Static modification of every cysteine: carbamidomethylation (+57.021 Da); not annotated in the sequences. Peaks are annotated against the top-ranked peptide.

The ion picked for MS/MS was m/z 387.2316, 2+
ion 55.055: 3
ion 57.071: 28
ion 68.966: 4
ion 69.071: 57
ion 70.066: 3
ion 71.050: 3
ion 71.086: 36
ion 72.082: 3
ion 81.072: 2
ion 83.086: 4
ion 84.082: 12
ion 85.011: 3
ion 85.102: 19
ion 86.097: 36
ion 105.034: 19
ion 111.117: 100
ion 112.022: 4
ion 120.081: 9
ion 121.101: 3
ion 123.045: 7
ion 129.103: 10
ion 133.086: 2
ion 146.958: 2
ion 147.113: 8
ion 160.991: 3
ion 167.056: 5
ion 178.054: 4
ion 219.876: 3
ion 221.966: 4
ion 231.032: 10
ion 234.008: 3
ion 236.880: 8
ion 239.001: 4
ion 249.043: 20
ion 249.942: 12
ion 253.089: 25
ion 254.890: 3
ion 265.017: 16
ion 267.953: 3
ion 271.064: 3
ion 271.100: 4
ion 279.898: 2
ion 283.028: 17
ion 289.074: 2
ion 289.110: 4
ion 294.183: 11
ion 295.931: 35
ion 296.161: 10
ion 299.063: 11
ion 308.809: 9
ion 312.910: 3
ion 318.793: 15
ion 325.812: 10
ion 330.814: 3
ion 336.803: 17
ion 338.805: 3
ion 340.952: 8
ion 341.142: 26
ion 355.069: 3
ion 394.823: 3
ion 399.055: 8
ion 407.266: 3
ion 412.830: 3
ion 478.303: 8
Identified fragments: 84.082 is imm(K-NH3), 86.097 is imm(L/I), 120.081 is imm(F), 129.103 is y1-H2O+, 147.113 is y1+, 294.183 is y2+, 296.161 is b3+, 407.266 is y3+, 478.303 is y4+
Assignment: (pyro)-QALALFK
Estimated confidence: 0.90
Calculated mass: 772.4483 Da; Precursor error: +0.4 ppm; Cleavages seen: 4 of 6; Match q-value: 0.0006; Neutral mass: 772.449 Da; Order not shown by the fragments: Q1-L3

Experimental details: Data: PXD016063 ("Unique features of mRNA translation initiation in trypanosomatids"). The study's record names Leishmania tarentolae and Trypanosoma cruzi strain CL Brener. The study determines the cryo-EM structure of the 43S pre-initiation complex from Trypanosoma cruzi and compares features with mammals. Mass spectrometry identified the protein composition of purified initiation complexes, including a kinetoplastid-specific DDX60-like helicase. Proteins were digested with trypsin. Instrument: Q Exactive.